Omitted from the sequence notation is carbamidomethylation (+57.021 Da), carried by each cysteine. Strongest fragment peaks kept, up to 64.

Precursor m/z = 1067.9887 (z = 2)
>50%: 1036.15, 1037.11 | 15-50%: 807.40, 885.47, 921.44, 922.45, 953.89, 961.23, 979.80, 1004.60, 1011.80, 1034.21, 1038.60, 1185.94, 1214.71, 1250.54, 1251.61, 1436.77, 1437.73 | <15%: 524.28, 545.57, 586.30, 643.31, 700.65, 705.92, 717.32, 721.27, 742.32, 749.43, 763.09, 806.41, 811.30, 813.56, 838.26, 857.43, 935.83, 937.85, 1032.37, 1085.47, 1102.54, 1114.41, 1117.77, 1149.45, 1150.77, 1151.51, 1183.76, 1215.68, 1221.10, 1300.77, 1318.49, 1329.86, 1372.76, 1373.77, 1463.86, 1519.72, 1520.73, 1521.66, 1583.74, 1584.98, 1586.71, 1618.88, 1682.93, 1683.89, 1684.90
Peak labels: 524.28 a5, 643.31 y5, 806.41 y6, 857.43 a7, 885.47 b7, 921.44 y7, 922.45 y7 13C, 1011.80 y16++, 1149.45 y9, 1214.71 b10, 1215.68 b10 13C, 1250.54 y10, 1251.61 y10 13C, 1329.86 b11, 1436.77 y11, 1437.73 y11 13C, 1583.74 y12, 1682.93 y13, 1683.89 y13 13C
Possible identities:
  IPLEVM(ox)WTDIDYM(ox)DAYK 0.99
Share of listed intensity explained: 32% | Observed mass: 2133.963 Da

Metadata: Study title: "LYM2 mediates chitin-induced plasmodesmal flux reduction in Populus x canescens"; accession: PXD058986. Source species: Populus tremula x Populus alba. The proteins underwent trypsin digestion. Mass spectrometer used: LTQ Orbitrap Velos. Expect fragment mass errors of up to 0.5 m/z.